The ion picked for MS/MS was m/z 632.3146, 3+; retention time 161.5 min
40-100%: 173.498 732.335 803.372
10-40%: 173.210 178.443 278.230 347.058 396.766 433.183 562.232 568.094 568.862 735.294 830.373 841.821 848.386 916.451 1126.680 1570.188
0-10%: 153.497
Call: ETC(cm)LITFLLAGIEC(cm)PR
Confidence in the match: high, 90%
Mods: carboxymethylation on C3 and carboxymethylation on C14; Calculated monoisotopic mass: 1893.9216 Da; Backbone bonds with an ion: 5 of 15; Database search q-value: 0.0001; Neutral mass: 1893.922 Da; Residues the ladder does not order: E1-L8, G11-I12, C14-R16
Annotation:
y3 433.183
y4 562.232
y6 732.335
y7 803.372
b7-H2O 848.386
y8 916.451

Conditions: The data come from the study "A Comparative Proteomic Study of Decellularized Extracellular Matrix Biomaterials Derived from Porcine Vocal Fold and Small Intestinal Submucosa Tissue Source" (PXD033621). Sample from Sus scrofa. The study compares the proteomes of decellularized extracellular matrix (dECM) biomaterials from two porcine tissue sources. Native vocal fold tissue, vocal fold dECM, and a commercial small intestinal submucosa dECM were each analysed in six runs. Sample conditions: material: vocal fold; treatment: native (not decellularized). Protein cleavage by trypsin. Spectra were acquired on Orbitrap Fusion.